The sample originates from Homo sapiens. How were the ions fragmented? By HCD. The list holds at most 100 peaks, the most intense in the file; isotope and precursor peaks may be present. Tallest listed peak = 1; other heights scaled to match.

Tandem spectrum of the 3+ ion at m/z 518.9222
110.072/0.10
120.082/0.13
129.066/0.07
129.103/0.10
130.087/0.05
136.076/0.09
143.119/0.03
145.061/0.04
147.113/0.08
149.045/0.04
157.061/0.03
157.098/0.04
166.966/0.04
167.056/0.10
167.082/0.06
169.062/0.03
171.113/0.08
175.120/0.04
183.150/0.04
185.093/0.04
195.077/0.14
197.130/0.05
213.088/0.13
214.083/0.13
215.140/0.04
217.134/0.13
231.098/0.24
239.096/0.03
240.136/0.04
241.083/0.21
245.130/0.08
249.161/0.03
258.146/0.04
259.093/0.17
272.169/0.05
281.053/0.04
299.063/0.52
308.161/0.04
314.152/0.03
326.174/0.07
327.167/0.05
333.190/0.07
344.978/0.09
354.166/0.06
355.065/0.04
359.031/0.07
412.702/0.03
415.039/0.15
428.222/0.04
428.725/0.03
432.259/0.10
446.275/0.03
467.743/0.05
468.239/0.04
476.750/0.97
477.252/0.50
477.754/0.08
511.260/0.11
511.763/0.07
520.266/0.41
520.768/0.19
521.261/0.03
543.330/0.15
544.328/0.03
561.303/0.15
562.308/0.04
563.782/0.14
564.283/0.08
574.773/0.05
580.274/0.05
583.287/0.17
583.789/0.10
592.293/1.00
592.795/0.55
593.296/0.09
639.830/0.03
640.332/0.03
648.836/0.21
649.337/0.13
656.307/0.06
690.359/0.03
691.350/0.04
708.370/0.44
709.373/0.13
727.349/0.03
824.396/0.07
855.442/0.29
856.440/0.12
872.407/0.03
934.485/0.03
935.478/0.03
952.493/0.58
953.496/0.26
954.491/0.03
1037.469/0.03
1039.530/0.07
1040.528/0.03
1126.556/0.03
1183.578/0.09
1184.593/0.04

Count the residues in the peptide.
Peptide length = 14 residues.

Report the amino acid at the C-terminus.
Leucine or isoleucine, symbol L/I.

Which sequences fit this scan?
EEIGSSPFFERSGL - 0.99

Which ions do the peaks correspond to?
592.293 is y11 2+, 476.750 is y8 2+, 952.493 is y8, 592.795 is y11 2+ M+1, 477.252 is y8 2+ M+1, 708.370 is y6, 855.442 is y7, 953.496 is y8 M+1, 231.098 is a2, 241.083 is b2-H2O, 648.836 is y12 2+, 259.093 is b2, 583.287 is y11-H2O 2+, 561.303 is y5, 563.782 is y10 2+, 120.082 is imm F, 649.337 is y12 2+ M+1, 709.373 is y6 M+1, 217.134 is int(PF-CO), 856.440 is y7 M+1, 511.260 is y9-H2O 2+, 432.259 is y4, 583.789 is y11-H2O 2+ M+1, 593.296 is y11 2+ M+2, 1183.578 is y11, 171.113 is y2-H2O, 564.283 is y10 2+ M+1, 477.754 is y8 2+ M+2, 245.130 is int(PF), 1039.530 is y9, 511.763 is y9-H2O 2+ M+1, 167.082 is int(SP-H2O), 354.166 is b3-H2O, 467.743 is y8-H2O 2+, 428.222 is y7 2+, 562.308 is y5 M+1, 691.350 is y6-NH3, 145.061 is int(GS), 258.146 is y3-H2O, 157.098 is int(SP-CO), 185.093 is int(SP), 690.359 is y6-H2O, 1040.528 is y9 M+1, 1126.556 is y10, 639.830 is y12-H2O 2+, 640.332 is y12-H2O 2+ M+1, 428.725 is y7 2+ M+1, 934.485 is y8-H2O

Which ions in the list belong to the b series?
b2.

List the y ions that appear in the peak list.
y4, y5, y6, y7, y8, y9, y10, y11 and y12.

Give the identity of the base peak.
The signal at m/z 592.293 corresponds to y11 2+, namely the last 11 residues (GSSPFFERSGL), charge 2+.